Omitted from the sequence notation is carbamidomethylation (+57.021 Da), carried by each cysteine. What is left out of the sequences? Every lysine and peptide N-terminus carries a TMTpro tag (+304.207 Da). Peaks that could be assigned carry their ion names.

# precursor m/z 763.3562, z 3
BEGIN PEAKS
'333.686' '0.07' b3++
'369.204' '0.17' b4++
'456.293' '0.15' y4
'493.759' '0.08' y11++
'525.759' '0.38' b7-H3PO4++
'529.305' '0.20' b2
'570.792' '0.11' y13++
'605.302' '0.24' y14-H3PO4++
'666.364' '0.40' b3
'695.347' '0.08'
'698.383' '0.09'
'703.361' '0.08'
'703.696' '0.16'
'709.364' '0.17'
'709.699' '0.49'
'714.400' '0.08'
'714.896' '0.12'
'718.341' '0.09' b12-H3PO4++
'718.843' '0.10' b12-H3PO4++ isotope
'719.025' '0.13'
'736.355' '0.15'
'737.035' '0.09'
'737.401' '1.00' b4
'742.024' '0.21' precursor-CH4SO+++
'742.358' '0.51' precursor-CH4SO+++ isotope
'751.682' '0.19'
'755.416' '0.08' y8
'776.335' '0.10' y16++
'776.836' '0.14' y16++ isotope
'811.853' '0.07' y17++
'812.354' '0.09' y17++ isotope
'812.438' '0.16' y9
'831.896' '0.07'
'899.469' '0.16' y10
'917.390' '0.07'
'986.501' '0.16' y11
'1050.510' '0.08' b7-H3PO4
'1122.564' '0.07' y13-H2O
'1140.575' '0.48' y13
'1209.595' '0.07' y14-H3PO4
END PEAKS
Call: SHHAPM[Oxidation]S[Phospho]PGSSGGGGQPLAR (confidence 99%)
Bonds covered: 9 of 19
Precursor neutral mass: 2287.047 Da

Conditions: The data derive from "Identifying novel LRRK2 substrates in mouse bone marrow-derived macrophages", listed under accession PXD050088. The specimen is from Mus musculus. Experimental condition: material: bone marrow-derived macrophages. The protein sample was treated with trypsin for digestion. Instrument: Orbitrap Eclipse; fragmentation: CID.